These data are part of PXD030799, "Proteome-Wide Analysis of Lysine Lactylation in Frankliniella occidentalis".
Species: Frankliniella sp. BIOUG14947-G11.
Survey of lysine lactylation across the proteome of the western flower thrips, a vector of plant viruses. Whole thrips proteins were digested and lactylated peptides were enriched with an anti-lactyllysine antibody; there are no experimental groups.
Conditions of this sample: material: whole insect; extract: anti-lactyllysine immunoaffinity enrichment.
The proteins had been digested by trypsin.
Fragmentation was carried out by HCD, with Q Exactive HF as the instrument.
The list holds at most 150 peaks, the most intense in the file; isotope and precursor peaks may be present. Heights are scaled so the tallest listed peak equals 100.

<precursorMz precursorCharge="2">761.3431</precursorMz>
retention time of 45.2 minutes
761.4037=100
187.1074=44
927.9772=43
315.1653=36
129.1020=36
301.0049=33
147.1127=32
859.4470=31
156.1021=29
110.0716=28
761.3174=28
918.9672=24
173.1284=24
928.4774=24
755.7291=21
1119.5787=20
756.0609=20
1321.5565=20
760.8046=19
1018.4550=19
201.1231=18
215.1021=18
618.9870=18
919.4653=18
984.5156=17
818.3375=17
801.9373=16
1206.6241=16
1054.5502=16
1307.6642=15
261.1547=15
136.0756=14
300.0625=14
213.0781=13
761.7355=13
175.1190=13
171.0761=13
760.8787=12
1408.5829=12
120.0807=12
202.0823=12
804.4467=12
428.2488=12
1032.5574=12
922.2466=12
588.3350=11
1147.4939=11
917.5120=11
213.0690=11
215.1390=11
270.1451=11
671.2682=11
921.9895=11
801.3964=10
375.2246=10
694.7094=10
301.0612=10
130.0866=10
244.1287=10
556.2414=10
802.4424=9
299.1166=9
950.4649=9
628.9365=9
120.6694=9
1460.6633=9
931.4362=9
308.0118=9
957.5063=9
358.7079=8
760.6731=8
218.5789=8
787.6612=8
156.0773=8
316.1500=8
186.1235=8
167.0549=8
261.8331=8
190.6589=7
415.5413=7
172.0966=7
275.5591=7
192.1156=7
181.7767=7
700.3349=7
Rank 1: LSSSEK[Lactyl]FDDYMK
How sure: 0.90
Modified residues: lactylation on K6
Calculated mass: 1520.6705 Da
Intensity explained: 19%
Backbone bonds with an ion: 8 of 11
Source protein: Fatty acid-binding protein, muscle (LOC113201967, A0A6J1RYX2)
Location: 13-24
Interpreted peaks:
120.08 immonium F
129.10 y1-H2O
130.09 y1-NH3
136.08 immonium Y
147.11 y1
173.13 a2
201.12 b2
270.15 b3-H2O
556.24 y4
671.27 y5
818.34 y6
1018.46 y7
1147.49 y8
1321.56 y10
1408.58 y11